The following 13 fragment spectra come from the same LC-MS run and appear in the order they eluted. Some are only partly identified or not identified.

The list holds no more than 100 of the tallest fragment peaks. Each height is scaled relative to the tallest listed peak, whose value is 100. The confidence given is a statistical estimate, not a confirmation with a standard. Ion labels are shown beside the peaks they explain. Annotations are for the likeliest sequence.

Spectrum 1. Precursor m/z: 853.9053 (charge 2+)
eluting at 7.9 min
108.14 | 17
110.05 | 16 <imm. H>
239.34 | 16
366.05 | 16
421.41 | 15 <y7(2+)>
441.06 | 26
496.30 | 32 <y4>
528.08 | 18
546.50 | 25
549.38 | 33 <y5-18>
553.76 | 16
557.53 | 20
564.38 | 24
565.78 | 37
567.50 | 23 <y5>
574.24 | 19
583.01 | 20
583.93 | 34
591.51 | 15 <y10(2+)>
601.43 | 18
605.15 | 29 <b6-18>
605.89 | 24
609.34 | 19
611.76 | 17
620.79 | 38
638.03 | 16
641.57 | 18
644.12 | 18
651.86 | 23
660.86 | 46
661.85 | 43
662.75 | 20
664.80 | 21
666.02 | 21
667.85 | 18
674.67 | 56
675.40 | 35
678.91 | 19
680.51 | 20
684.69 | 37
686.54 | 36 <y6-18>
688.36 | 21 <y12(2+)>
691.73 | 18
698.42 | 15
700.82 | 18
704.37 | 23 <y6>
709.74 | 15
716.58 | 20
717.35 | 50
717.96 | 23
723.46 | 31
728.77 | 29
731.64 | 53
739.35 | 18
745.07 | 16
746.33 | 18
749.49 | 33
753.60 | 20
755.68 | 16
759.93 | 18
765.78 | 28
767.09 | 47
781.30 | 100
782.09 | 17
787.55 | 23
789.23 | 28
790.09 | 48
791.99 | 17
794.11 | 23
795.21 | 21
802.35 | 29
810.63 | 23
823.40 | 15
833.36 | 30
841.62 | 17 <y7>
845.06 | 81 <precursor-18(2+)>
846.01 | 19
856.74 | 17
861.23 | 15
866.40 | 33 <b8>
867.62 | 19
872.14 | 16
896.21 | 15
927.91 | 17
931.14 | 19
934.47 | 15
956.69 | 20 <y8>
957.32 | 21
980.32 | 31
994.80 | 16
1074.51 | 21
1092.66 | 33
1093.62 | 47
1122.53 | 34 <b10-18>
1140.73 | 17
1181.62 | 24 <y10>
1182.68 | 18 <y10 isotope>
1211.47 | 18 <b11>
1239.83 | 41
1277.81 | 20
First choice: DTDHGPQN(deam)HHAHLVK
Est. probability: 95%
Close rivals: none close
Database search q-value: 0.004 | Protein's organism: Homo sapiens

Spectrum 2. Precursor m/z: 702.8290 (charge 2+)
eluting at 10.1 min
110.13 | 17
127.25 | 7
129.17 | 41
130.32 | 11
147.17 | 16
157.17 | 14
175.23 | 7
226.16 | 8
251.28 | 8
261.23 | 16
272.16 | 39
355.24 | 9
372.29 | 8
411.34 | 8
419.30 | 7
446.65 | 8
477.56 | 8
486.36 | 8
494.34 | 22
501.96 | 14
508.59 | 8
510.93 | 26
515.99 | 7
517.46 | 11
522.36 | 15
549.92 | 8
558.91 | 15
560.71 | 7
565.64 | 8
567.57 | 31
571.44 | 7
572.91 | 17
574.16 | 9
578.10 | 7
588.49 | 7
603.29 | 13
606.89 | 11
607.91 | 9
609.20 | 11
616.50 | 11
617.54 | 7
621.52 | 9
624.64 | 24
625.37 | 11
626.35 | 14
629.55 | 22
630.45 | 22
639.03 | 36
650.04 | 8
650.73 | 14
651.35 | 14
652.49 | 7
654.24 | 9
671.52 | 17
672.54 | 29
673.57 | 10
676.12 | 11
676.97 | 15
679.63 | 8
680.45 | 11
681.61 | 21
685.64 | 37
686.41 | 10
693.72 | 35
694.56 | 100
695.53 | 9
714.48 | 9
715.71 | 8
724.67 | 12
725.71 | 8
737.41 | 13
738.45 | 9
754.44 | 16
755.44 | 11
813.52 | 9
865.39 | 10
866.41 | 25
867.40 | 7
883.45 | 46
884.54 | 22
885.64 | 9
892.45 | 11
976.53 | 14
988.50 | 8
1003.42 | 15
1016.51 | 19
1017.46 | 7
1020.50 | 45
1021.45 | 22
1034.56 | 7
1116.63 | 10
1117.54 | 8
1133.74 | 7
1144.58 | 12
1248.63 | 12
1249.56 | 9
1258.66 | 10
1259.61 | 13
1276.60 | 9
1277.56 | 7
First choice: no peptide assigned

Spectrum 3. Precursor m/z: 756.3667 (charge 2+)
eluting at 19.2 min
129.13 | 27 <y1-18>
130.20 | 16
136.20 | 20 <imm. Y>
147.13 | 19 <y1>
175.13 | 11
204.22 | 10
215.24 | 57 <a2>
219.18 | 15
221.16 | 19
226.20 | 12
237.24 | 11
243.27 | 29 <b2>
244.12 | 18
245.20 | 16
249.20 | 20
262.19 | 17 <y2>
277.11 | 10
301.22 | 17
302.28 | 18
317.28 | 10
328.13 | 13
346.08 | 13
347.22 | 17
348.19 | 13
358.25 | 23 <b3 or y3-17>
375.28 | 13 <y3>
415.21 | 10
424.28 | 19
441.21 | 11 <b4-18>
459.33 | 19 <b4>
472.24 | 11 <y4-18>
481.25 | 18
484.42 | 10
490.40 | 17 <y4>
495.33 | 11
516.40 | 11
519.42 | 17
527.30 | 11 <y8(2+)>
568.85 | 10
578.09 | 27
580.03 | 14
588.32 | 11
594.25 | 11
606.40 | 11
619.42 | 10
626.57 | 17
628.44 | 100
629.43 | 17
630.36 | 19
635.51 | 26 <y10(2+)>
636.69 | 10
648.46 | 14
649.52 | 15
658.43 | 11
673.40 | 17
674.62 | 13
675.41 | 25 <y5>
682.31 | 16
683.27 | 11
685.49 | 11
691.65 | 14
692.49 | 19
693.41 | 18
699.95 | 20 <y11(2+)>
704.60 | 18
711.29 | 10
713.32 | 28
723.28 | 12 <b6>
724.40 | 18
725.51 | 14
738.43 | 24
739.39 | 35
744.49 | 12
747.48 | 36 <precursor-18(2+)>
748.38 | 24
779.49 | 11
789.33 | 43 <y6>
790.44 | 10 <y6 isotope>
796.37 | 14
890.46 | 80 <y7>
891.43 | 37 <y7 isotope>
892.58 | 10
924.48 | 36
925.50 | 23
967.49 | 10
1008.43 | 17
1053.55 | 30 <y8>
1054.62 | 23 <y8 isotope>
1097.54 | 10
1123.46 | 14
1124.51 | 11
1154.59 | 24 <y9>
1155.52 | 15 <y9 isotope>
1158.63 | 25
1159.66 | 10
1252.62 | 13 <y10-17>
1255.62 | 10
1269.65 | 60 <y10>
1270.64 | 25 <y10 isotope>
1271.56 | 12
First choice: LEDTYTNK(cam)DLDK
Est. probability: 75%
Close rivals: none close

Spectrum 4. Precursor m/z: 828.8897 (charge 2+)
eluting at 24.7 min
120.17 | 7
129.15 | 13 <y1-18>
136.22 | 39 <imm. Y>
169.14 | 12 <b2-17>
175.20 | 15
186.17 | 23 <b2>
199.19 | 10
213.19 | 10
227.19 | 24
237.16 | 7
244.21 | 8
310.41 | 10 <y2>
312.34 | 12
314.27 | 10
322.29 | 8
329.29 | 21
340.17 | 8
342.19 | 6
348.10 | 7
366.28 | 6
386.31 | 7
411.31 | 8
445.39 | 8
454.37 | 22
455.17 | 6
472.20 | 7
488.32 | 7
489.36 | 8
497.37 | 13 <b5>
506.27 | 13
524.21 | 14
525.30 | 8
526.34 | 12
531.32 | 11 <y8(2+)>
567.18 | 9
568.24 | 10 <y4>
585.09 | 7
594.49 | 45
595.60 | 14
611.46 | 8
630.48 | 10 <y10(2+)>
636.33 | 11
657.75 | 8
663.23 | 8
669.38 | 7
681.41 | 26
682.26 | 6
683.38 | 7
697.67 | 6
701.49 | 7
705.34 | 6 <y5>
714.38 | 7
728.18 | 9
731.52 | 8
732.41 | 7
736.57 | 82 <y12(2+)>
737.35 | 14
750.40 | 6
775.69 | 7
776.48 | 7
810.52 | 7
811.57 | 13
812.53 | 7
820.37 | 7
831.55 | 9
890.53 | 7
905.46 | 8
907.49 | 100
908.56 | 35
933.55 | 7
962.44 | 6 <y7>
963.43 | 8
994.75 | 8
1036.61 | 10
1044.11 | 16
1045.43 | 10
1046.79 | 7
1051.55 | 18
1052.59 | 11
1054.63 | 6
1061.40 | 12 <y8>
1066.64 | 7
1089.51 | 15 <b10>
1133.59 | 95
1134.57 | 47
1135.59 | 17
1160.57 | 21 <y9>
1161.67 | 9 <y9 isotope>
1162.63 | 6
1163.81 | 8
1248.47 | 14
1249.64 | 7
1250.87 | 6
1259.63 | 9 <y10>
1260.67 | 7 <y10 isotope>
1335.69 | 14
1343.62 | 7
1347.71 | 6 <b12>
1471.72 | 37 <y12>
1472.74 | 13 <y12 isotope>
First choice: GQPDVVVKEDEEYK + a sodium ion in place of a proton (+21.982 Da) (site open)
Est. probability: 90%
Close rivals: none close
Protein's organism: Homo sapiens

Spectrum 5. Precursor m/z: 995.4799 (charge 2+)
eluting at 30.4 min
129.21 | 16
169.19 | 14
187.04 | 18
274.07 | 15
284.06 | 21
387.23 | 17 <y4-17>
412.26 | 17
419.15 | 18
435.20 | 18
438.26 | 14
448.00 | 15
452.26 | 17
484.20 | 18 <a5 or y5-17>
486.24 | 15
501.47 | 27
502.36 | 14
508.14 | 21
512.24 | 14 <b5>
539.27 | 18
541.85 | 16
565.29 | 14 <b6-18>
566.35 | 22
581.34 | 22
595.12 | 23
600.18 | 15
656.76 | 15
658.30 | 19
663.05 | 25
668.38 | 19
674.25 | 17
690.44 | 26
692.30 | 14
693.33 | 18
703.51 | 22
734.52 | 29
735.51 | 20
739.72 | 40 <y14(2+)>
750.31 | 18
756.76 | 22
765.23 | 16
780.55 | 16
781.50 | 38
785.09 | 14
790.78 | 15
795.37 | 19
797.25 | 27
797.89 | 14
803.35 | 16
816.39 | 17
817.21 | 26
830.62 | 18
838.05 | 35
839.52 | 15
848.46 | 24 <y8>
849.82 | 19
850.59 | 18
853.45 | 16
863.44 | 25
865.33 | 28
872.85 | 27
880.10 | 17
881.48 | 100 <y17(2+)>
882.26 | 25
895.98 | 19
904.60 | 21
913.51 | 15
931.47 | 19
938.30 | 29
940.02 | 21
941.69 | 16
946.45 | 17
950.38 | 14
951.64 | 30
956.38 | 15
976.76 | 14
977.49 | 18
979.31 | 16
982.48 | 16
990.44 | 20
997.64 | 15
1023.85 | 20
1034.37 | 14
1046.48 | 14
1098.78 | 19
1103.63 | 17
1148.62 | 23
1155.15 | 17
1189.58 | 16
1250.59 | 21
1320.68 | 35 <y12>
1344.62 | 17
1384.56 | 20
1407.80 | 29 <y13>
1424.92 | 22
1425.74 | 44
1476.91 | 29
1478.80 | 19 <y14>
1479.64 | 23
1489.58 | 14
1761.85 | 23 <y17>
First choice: VEPADASGTEK(cam)AFEPATGR
Est. probability: 50%
Close rivals: VEPADASGTE(cam)KAFEPATGR (20%)
The site of the modification is ambiguous.

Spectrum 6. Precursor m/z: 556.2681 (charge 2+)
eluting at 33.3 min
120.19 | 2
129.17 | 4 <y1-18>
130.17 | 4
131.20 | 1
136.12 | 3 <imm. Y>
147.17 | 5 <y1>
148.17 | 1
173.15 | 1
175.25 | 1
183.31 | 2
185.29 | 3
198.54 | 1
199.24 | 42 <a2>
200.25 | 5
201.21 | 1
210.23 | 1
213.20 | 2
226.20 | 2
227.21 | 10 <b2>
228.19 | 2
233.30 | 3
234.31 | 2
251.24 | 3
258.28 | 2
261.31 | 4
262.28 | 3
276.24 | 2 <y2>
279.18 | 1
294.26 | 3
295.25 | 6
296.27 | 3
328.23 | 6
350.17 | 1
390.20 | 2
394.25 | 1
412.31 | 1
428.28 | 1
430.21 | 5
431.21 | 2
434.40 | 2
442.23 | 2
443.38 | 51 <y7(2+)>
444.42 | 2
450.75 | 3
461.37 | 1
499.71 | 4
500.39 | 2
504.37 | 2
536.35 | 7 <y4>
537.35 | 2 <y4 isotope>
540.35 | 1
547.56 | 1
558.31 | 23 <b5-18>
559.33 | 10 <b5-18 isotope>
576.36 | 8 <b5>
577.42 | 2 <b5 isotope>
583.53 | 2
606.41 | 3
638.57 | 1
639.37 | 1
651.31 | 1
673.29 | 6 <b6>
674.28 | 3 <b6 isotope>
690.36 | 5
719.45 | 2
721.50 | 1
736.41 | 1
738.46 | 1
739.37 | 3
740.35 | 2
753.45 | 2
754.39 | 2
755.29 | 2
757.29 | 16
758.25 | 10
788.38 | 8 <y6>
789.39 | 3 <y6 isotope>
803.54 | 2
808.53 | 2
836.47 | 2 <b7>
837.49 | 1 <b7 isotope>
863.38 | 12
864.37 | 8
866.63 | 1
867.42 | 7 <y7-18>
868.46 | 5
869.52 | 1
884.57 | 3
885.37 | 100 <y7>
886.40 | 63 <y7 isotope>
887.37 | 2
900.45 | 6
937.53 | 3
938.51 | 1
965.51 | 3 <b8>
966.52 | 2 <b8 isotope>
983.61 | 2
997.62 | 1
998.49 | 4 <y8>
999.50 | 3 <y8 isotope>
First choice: LLPDDPYEK with a sodium ion in place of a proton (+21.982 Da); the site is not settled
Est. probability: 90%
Close rivals: none close
Protein's organism: Homo sapiens

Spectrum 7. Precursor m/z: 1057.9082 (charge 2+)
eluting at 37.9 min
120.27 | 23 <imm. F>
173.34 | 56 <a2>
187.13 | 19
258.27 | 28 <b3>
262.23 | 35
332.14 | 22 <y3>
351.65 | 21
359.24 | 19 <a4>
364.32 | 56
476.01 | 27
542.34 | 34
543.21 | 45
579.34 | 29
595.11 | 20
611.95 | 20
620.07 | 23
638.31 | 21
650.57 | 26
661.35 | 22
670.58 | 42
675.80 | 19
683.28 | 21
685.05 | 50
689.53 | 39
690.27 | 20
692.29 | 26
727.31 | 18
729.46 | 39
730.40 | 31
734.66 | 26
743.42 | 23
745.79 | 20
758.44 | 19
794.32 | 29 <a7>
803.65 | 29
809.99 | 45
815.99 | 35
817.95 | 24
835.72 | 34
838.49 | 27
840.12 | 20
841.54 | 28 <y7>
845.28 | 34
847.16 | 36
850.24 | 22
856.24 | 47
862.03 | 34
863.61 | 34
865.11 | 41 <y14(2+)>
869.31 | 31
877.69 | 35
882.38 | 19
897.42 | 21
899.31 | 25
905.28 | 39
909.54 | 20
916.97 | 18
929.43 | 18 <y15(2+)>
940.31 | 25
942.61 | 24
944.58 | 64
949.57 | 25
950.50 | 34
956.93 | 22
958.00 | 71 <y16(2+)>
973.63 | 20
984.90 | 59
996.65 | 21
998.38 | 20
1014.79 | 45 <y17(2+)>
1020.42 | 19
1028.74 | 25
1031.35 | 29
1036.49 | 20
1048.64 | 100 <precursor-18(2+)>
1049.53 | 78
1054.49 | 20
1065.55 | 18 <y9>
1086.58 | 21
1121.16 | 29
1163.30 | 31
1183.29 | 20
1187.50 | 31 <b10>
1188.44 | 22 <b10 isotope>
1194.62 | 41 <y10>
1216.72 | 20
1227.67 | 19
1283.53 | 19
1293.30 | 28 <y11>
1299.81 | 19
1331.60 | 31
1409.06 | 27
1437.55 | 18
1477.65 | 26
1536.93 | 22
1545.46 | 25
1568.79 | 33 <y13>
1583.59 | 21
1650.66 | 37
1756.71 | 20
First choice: SLGEC(cam)C(cam)DVEDSTTC(cam)FNAK with a sodium ion in place of a proton (+21.982 Da); the site is not settled
Est. probability: 90%
Close rivals: none close
Protein's organism: Homo sapiens

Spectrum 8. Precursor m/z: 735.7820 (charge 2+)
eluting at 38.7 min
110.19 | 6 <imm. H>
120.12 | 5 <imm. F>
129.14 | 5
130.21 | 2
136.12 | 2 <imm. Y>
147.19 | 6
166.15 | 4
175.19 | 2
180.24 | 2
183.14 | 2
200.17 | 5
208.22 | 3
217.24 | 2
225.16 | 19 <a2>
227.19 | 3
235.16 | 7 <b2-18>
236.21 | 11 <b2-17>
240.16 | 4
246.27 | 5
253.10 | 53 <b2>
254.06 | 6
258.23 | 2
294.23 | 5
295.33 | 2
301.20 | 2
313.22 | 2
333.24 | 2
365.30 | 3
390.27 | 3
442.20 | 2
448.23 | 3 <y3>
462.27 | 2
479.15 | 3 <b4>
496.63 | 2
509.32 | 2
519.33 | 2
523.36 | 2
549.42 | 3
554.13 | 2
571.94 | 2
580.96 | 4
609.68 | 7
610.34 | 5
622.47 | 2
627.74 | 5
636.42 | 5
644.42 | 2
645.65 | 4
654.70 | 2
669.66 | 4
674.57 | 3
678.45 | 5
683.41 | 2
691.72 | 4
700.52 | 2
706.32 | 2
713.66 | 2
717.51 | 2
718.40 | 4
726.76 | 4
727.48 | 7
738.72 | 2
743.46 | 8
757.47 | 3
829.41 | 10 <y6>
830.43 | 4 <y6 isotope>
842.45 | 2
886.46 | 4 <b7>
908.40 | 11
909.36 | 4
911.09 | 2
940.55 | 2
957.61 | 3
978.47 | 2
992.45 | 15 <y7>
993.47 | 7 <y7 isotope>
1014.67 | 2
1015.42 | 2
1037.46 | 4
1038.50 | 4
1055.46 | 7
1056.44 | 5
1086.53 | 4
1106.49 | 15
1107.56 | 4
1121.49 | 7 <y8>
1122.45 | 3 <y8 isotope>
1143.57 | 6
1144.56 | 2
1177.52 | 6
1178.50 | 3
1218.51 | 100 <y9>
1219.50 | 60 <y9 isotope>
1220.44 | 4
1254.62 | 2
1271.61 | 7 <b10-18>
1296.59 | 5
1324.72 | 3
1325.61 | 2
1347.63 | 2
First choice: DHPEYPFHDEY, carrying a sodium ion in place of a proton (+21.982 Da) at an undetermined site
Est. probability: 90%
Close rivals: none close
Protein's organism: Homo sapiens

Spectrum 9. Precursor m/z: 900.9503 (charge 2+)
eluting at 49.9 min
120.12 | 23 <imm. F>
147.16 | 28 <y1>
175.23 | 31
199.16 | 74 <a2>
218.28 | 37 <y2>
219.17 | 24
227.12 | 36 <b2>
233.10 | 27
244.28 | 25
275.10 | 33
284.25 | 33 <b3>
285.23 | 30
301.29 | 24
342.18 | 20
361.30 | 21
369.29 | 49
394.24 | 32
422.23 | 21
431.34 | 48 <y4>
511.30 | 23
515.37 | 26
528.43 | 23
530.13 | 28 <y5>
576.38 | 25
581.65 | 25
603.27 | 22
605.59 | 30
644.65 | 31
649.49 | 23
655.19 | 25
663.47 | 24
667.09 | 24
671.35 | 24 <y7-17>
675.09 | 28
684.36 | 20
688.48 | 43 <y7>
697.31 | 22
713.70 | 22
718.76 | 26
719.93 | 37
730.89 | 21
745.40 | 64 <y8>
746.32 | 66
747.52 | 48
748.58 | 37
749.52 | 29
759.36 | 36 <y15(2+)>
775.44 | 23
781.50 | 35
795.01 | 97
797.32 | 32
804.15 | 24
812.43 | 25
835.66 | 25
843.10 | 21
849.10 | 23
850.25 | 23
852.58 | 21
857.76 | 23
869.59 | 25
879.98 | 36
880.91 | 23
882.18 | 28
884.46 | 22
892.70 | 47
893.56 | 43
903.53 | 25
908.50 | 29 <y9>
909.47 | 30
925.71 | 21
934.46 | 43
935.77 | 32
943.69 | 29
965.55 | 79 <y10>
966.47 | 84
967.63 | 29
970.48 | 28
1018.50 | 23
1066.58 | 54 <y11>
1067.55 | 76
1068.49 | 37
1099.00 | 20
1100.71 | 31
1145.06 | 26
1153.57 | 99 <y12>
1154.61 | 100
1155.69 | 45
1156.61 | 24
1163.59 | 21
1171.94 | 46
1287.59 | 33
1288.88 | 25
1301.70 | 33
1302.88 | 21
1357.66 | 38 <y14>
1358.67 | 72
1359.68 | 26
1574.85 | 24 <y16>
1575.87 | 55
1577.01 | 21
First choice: LIGC(cam)GFSTGYGSAVNVAK
Est. probability: 99%
Close rivals: none close
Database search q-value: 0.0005 | Termini: one end was not made by the enzyme

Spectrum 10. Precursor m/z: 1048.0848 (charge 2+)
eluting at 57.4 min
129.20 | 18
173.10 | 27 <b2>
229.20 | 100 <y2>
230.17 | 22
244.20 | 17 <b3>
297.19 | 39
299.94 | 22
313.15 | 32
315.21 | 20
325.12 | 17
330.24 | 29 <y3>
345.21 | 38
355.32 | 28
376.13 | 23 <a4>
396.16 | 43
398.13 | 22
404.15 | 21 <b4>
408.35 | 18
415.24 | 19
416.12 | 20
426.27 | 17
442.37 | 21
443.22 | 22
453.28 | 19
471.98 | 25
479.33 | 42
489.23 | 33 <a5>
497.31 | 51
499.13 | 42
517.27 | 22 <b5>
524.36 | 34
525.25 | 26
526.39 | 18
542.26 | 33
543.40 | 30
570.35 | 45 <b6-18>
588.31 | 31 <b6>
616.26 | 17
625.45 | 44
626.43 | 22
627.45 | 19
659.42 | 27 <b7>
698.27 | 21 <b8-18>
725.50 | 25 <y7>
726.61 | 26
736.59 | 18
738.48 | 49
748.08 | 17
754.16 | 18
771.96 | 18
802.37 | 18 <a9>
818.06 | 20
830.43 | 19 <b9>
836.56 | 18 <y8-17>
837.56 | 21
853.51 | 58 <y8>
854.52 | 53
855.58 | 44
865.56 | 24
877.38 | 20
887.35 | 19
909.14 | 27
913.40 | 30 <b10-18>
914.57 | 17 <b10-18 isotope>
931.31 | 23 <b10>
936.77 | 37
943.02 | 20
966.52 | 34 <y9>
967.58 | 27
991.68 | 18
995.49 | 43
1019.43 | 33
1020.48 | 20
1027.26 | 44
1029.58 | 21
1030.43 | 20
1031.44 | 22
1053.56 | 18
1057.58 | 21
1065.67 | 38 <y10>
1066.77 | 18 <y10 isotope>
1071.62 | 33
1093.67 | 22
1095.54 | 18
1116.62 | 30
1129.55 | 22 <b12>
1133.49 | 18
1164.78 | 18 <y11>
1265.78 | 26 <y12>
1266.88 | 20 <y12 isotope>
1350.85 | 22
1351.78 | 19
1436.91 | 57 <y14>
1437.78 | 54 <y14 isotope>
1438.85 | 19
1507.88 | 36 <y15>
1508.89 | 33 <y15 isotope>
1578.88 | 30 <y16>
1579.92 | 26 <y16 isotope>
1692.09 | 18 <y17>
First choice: TAAC(cam)LAAGNTVVIKPAQVTPL
Est. probability: 99%
Close rivals: none close
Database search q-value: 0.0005 | Protein's organism: Homo sapiens | Termini: one end was not made by the enzyme

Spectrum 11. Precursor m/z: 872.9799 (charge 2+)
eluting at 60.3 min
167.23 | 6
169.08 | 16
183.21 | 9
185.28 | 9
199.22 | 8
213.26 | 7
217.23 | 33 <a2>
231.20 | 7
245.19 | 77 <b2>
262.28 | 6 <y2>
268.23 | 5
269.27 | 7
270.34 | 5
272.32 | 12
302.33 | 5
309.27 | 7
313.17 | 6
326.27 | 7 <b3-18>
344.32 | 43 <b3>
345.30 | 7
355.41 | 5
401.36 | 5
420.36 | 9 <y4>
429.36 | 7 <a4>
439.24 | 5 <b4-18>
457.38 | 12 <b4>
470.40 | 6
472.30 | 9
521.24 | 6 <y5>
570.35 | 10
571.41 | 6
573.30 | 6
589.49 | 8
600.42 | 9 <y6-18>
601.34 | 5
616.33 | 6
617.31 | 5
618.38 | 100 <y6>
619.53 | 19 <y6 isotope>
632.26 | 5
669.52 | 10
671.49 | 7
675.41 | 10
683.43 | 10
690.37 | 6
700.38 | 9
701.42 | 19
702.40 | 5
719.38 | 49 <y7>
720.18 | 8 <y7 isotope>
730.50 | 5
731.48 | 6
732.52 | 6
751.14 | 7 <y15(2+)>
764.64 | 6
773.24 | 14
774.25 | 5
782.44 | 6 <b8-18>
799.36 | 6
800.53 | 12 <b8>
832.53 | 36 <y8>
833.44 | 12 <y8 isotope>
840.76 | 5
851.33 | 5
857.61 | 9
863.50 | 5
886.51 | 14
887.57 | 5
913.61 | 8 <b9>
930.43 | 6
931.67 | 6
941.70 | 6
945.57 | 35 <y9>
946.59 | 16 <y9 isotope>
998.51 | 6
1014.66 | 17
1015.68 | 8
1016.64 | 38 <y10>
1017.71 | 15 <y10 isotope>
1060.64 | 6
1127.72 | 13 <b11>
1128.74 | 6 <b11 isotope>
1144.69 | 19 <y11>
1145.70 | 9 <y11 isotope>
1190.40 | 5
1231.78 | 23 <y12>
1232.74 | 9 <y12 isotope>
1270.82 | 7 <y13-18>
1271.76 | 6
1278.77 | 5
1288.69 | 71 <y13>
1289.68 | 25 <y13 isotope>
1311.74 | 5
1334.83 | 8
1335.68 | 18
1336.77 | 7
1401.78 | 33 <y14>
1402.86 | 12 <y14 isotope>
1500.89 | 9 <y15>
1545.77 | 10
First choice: LMVLGSQALLTPTSADK
Est. probability: 99%
Close rivals: none close
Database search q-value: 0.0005 | Protein's organism: Homo sapiens | Termini: one end was not made by the enzyme

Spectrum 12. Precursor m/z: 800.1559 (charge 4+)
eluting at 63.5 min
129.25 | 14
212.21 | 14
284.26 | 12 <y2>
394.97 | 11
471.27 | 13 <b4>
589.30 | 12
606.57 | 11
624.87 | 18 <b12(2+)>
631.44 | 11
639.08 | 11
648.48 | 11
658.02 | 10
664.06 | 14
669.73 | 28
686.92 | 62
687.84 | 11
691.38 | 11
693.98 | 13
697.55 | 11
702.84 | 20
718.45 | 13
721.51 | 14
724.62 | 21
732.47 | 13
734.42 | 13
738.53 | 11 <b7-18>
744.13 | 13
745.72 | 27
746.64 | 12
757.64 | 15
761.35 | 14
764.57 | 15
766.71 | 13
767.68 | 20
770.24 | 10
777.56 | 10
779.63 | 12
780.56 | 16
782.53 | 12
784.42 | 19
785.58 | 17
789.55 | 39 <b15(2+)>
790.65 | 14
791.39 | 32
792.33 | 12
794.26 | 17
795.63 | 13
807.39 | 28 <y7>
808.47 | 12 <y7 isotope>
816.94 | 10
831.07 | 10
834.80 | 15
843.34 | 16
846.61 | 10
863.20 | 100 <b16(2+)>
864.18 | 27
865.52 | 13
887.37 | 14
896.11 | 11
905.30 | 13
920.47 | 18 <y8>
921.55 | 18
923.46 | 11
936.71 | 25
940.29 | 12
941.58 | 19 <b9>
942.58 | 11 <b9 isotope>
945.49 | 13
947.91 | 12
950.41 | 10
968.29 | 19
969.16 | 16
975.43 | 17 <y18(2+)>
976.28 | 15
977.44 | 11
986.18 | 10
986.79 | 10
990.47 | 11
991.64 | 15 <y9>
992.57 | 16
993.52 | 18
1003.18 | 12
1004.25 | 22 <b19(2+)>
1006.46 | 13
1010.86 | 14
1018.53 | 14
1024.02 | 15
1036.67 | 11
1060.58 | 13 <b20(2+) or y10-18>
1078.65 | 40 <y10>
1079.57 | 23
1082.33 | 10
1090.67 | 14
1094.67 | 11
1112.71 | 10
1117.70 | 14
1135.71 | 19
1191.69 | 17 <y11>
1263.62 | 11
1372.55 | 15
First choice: K(cam)VADALTNAVAHVDDM(ox)PNALSALSDLHAHK
Est. probability: 60%
Close rivals: KVAD(cam)ALTNAVAHVDDM(ox)PNALSALSDLHAHK (15%)
The site of the modification is ambiguous.

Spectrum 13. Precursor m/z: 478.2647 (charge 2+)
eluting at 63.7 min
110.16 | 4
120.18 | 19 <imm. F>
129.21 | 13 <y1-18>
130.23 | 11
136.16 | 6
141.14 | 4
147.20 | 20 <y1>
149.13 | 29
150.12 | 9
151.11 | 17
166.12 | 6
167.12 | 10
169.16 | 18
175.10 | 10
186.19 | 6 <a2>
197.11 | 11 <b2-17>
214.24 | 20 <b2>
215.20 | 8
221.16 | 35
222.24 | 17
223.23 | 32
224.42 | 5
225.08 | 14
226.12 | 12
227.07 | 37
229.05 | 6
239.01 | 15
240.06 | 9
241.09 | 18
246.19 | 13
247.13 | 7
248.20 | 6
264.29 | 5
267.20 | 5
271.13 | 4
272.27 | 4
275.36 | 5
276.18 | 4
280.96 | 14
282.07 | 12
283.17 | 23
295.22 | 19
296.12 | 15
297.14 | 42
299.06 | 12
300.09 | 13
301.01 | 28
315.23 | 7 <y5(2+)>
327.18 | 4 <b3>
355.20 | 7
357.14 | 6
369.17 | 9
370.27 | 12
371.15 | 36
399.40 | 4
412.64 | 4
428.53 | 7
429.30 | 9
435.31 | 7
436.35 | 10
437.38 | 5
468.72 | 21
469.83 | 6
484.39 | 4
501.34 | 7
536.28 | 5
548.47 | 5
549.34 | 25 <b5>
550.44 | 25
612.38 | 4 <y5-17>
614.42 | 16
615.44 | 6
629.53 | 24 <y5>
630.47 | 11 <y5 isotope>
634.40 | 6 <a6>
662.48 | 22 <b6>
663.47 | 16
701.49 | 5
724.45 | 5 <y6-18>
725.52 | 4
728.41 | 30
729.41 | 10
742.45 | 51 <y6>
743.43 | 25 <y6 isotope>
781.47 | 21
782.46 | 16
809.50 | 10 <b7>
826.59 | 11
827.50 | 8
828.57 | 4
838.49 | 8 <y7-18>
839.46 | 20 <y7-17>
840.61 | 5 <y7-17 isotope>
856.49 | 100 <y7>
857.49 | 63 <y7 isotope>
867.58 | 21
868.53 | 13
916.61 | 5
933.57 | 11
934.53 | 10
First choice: VNLAELFK plus a sodium ion in place of a proton (+21.982 Da), site not determined
Est. probability: 90%
Close rivals: none close
Protein's organism: Homo sapiens

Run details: Sample species: Homo sapiens. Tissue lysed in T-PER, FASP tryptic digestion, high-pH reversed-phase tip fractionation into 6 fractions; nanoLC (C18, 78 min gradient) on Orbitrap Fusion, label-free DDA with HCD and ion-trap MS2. Digestion of the proteins employed trypsin. Measured on Orbitrap Fusion (HCD). Fragment tolerance: 0.5 m/z.